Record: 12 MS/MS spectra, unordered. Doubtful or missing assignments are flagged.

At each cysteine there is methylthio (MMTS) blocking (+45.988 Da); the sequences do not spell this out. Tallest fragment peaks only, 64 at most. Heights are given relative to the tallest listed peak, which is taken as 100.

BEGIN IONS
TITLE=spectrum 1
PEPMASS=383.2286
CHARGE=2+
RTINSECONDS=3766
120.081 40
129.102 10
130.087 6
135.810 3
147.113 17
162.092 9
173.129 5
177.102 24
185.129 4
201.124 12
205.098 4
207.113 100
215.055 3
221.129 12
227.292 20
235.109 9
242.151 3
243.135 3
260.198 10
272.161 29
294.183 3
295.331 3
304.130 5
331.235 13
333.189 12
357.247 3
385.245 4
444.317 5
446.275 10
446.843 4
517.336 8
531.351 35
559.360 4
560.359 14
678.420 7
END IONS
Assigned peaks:
ion	m/z
a2	207.11
Imm-F	120.08
y5	531.35
internal-SIA	272.16
y1	147.11
y3	331.24
internal-SI	201.12
y1-H2O	129.10
y2	260.20
b2	235.11
y6	678.42
y1-NH3	130.09
internal-SI-CO	173.13
y4	444.32
b3-H2O	304.13
internal-SIAL	385.25
internal-IA	185.13
Candidate peptides:
1. SFSIALK | fairly high, 95%
Calculated monoisotopic mass: 764.4432 Da
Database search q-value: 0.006

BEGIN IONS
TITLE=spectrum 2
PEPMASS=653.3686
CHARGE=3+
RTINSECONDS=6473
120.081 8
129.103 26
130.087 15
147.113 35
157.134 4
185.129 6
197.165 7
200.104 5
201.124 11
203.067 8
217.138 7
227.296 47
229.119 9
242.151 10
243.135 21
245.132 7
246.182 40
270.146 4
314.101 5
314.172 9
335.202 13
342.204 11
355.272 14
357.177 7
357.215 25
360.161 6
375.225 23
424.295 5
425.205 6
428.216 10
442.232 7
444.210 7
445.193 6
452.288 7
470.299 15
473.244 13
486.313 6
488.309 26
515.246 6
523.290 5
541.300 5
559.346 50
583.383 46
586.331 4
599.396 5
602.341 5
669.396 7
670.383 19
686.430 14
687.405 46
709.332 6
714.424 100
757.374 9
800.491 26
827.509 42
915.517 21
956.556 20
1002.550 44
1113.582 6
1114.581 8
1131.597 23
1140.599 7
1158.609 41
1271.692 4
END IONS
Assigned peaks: none
Candidate peptides: no peptide assigned

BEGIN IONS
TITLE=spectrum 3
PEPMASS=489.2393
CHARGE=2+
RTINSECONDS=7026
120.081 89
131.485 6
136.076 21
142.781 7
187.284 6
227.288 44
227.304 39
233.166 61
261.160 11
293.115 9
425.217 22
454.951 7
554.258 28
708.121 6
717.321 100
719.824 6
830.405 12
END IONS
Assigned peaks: none
Candidate peptides: unidentified

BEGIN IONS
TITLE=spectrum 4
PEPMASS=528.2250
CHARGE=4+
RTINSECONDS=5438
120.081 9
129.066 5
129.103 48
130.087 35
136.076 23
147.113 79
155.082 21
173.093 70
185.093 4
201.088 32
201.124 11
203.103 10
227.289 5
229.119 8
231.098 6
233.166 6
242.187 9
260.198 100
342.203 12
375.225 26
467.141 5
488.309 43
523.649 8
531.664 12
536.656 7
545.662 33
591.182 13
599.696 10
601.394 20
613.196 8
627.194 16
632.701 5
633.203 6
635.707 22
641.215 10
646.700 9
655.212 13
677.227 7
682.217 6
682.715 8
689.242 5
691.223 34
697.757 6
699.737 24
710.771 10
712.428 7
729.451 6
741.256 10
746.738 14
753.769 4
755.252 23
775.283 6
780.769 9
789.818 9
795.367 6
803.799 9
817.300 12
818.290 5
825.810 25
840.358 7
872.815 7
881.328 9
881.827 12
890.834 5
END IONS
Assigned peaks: none
Candidate peptides: unidentified

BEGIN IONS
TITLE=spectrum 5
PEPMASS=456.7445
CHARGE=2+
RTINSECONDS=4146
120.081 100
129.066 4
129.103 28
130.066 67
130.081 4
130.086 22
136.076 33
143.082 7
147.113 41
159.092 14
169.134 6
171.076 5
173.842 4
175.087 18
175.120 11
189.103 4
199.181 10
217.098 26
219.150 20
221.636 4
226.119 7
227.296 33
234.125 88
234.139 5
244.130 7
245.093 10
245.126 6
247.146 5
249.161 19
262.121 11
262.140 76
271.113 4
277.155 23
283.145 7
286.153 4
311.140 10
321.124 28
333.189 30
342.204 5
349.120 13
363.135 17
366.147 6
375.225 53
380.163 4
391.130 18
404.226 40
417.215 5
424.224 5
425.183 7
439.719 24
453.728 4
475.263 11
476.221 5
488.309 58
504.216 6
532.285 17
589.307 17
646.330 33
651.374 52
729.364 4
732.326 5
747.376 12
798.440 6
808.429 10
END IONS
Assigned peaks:
ion	m/z
Imm-F	120.08
a2	234.13
y2	262.14
y4	488.31
y3	375.23
y5	651.37
y1	147.11
Imm-Y	136.08
y1-H2O	129.10
internal-YL	277.16
y1-NH3	130.09
internal-YL-CO	249.16
b2	262.12
b2-NH3	245.09
internal-FY	311.14
b3	425.18
y2-H2O	244.13
internal-FY-CO	283.15
y6	798.44
internal-LID	342.20
internal-FYL	424.22
Candidate peptides:
1. NFYLIDK | fairly high, 95%
Calculated monoisotopic mass: 911.4753 Da
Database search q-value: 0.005

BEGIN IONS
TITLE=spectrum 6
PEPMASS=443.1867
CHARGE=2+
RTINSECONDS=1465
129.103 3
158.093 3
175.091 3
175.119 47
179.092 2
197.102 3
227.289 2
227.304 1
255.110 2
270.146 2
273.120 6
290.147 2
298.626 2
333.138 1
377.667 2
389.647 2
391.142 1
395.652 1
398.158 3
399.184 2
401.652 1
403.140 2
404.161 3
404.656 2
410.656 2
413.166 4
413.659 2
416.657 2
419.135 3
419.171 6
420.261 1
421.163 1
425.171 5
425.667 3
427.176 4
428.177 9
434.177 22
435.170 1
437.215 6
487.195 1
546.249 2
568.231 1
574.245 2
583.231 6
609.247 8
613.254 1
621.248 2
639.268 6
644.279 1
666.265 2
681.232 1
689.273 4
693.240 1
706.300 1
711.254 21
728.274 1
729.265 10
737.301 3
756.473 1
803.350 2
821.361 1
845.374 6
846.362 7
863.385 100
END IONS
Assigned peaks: none
Candidate peptides: unassigned

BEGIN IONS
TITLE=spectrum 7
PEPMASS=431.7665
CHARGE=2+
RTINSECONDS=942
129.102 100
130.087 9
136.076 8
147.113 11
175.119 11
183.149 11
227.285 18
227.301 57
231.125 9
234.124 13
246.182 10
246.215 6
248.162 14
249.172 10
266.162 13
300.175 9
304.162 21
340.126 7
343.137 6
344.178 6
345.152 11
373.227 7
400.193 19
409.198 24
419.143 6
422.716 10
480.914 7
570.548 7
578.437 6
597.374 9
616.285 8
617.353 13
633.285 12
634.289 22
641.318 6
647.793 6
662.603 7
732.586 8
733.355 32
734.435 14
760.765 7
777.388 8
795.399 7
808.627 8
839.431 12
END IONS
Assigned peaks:
ion	m/z
y1-H2O	129.10
y6	734.44
b5	617.35
b2	266.16
y1	147.11
y2	246.18
b5-H2O(2+)	300.18
y5	597.37
y1-NH3	130.09
Candidate peptides:
1. KHHTLVK | very low, 25%
2. KLMMIVK | very low, 10%
Another sequence also explains some of the peaks.

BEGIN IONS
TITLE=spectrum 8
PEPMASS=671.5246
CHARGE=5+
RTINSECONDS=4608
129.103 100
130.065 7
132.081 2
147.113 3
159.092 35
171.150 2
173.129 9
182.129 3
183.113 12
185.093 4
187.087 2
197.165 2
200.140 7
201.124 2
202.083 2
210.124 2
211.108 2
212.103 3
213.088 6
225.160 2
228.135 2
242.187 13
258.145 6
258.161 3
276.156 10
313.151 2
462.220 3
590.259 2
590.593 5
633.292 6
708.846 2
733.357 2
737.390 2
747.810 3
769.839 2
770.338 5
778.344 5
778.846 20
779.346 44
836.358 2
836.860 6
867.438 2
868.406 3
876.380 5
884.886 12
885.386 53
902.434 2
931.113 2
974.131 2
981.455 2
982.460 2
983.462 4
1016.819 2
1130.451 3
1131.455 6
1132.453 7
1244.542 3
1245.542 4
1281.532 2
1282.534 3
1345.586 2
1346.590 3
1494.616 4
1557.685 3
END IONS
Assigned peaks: none
Candidate peptides: none found

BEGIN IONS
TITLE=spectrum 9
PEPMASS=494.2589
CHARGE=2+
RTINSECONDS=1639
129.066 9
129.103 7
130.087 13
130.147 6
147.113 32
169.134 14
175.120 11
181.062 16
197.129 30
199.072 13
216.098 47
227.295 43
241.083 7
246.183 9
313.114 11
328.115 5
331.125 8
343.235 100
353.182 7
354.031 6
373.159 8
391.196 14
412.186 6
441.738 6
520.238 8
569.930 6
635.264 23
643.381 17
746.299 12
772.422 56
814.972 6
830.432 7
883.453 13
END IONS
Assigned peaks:
ion	m/z
y3	343.24
y7	772.42
b2	216.10
y1	147.11
internal-VP	197.13
y6	643.38
internal-VP-CO	169.13
y1-NH3	130.09
b2-NH3	199.07
y8-NH3	883.45
internal-ENS-H2O	313.11
y2	246.18
internal-ENS	331.13
y1-H2O	129.10
y8-H2O(2+)	441.74
b3-NH3	328.12
Candidate peptides:
1. SQENSVPVK | fairly high, 90%
Calculated monoisotopic mass: 986.5033 Da
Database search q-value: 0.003

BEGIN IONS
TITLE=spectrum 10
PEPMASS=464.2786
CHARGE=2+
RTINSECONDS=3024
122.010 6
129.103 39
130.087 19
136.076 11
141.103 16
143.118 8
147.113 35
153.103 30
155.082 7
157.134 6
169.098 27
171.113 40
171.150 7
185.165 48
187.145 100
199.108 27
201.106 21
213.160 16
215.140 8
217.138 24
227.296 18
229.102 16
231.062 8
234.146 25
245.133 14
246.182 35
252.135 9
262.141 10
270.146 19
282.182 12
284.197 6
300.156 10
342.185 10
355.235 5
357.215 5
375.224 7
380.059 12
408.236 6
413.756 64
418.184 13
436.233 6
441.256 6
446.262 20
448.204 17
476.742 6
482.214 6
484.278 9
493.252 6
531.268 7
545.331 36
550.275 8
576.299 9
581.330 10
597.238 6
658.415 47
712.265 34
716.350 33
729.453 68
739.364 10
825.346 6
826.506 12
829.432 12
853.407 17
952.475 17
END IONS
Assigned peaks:
ion	m/z
y6	658.42
y1-H2O	129.10
y5	545.33
y1	147.11
b2	169.10
y4	446.26
y1-NH3	130.09
b3	270.15
a2	141.10
b3-H2O	252.14
Candidate peptides:
1. APTLVDALK | fairly high, 85%
Calculated monoisotopic mass: 926.5437 Da
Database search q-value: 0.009

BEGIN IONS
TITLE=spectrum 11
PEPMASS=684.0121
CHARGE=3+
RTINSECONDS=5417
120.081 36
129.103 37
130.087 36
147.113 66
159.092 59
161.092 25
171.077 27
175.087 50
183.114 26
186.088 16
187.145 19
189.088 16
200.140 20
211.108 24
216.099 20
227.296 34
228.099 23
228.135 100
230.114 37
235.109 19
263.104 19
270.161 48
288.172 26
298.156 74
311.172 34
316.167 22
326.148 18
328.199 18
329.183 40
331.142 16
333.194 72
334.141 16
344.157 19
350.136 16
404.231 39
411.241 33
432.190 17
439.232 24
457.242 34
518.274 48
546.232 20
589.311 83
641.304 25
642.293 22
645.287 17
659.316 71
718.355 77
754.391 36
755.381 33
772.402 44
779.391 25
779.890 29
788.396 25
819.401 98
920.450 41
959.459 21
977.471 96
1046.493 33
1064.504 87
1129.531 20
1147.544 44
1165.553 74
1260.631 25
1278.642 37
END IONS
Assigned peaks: none
Candidate peptides: no peptide assigned

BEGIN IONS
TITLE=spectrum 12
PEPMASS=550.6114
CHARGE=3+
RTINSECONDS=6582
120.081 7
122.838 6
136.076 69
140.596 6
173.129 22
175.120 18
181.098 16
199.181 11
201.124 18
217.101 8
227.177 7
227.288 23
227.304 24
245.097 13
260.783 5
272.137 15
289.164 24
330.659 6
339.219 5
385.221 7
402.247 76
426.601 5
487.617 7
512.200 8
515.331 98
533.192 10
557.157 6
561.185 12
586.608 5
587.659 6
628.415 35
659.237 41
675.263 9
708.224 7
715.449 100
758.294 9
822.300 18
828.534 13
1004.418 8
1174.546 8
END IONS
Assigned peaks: none
Candidate peptides: no reliable match

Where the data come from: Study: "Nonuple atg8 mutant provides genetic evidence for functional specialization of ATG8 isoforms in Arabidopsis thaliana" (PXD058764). The biological material was derived from Arabidopsis thaliana. Conditions of this sample: strain: Col-0; material: seedlings, 7-day-old; extract: streptavidin pull-down of biotinylated proteins, on-bead trypsin digest. Enzymatic digestion was performed using trypsin. Note that the data were acquired on Orbitrap Exploris 480 with HCD fragmentation.